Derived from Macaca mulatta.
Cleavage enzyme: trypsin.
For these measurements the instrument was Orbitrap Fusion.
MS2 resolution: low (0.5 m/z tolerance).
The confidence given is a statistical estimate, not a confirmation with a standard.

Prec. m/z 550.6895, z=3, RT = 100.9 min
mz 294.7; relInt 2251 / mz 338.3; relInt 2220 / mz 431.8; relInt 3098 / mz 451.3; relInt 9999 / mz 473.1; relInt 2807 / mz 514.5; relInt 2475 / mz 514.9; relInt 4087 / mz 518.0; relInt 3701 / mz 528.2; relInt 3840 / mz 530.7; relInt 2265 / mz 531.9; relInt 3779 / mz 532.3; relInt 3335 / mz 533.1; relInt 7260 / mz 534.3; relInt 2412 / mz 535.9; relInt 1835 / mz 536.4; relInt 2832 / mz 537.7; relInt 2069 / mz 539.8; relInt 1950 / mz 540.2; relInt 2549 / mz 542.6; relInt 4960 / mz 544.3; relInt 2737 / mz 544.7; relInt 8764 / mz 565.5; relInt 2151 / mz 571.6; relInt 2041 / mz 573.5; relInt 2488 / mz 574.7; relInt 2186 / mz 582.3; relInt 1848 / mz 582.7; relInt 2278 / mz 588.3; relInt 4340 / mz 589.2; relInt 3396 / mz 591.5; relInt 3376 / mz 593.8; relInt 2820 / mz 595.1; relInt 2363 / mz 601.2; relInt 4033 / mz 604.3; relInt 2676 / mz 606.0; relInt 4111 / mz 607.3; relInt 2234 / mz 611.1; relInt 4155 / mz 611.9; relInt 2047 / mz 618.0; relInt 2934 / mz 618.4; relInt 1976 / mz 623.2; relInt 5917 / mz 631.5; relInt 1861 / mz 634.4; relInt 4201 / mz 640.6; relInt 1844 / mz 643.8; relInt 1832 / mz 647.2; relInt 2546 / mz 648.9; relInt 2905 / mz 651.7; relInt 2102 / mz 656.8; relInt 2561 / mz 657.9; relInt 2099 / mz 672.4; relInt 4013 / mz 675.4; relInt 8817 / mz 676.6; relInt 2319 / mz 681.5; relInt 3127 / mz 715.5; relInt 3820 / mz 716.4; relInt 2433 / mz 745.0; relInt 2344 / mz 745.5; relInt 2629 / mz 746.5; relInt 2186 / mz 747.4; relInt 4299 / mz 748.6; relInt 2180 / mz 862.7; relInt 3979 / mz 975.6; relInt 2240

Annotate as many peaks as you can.
451.3,y1 +K(+304.21)
588.3,y2 +H
675.4,y3 +S
338.3,y3++
715.5,b4
862.7,b5 +F
431.8,b5++
975.6,b6 +I
531.9,b7++ +S
544.7,parent-H2O+++
676.6,y3 isotope

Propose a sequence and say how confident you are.
(+304.21)-ILIAFISHK(+304.21)
Reliability: strong, 95%

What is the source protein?
Signal peptide peptidase-like 2A (TRPM7, A0A5F8ATQ0), residues 135 to 143 (shared; other genes: 1).

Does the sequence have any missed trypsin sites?
There are none.

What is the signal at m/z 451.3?
The annotation at m/z 451.3 is y1, which stands for the last residue (K), charge 1+.

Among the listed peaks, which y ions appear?
y1, y2 and y3.